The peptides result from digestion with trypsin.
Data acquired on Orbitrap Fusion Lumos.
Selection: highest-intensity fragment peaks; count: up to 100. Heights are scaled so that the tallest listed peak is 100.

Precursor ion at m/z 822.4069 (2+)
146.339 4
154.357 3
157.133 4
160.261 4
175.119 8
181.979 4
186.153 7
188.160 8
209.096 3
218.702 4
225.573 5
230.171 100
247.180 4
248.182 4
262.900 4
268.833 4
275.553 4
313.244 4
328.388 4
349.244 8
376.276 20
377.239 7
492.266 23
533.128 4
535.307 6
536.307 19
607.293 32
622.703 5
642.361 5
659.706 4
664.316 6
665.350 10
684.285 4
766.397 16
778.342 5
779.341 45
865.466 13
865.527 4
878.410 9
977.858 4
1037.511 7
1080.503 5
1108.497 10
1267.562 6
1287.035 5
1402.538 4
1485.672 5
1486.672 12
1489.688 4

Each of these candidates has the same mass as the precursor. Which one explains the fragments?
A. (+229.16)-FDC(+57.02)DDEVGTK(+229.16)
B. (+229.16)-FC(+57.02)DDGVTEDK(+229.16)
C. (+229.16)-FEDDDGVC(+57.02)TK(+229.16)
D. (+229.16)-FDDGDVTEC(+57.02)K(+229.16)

D, i.e. (+229.16)-FDDGDVTEC(+57.02)K(+229.16). Counting the matched b and y ions gives 4 for A, 3 for B, 3 for C and 14 for D.

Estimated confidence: 99%
Identified fragments:
230.17	intact tag
779.34	b5
607.29	b3
492.27	b2
376.28	y1
536.31	y2
766.40	y4
865.47	y5
665.35	y3
1108.50	b8
878.41	b6
349.24	a1
1037.51	y7
377.24	b1
664.32	b4
1267.56	y9
1080.50	a8